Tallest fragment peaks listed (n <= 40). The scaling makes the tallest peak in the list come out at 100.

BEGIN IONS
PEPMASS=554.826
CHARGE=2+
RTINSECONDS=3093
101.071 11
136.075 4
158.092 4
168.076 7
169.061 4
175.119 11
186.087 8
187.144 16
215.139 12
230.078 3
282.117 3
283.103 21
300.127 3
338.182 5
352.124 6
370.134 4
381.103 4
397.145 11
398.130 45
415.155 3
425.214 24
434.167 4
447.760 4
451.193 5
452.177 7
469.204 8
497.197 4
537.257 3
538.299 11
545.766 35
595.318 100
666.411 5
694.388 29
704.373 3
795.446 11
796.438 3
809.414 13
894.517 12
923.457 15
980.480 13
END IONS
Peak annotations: 187.144 a2, 894.517 y8, 215.139 b2, 795.446 y7, 175.119 y1, 447.760 y8++, 158.092 y1-NH3
Plausible peptides:
* TLVEAHVIAR (confidence 0.90)
PTMs: none
Formula: C49H85N15O14
Theoretical neutral mass: 1107.6400 Da
Share of listed intensity explained: 14%
Apparently also in the isolation window: QGNDVGLSYR, 2+, precursor 554.77. Ions: 186.087 b2, 338.182 y2, 415.155 b4, 425.214 y3, 538.299 y4, 595.318 y5, 694.388 y6, 809.414 y7, 923.457 y8, 980.480 y9

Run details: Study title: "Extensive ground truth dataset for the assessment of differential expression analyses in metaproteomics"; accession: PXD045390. enzyme=trypsin. Instrument: Orbitrap Exploris 480 (fragmentation by HCD).